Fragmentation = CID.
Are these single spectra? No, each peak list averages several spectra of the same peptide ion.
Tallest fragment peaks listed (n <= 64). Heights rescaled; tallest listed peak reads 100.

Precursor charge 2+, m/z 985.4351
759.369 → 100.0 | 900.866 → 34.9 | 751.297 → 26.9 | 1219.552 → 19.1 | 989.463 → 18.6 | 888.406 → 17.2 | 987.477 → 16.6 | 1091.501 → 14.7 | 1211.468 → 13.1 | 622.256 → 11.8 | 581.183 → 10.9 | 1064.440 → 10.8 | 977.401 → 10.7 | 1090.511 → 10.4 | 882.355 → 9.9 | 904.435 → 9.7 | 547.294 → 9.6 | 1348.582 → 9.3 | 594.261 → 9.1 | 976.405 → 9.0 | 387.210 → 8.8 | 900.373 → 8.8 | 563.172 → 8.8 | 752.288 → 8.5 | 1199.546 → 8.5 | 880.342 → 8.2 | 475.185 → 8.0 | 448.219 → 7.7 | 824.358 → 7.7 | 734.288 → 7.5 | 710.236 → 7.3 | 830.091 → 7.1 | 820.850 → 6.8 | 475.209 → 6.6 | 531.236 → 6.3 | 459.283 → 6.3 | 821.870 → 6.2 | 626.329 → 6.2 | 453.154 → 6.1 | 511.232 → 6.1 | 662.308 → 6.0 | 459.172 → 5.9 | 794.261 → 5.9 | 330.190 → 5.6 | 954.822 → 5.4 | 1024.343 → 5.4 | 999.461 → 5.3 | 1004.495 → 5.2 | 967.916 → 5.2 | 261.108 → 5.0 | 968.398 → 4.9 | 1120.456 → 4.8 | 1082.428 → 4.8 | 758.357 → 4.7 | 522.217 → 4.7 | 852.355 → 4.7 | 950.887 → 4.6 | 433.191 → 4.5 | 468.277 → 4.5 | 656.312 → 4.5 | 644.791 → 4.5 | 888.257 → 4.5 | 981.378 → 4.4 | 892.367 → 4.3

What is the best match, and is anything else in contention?
AVC[+57.0215]SGFEETTEPDVC[+57.0215]LR
Confidence in the match: 0.99
Other possibilities: -

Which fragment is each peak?
448.22 y3, 475.19 b5, 547.29 y4, 594.26 a6, 622.26 b6, 662.31 y5, 751.30 b7, 752.29 b7 13C, 759.37 y6, 880.34 b8, 888.41 y7, 900.37 y15^2, 976.41 parent-18^2, 981.38 b9, 989.46 y8, 1064.44 b10-18, 1082.43 b10, 1090.51 y9, 1211.47 b11, 1219.55 y10, 1348.58 y11

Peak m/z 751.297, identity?
At m/z 751.297 the ion is b7, which denotes the first 7 residues (AVCSGFE), charge 1+.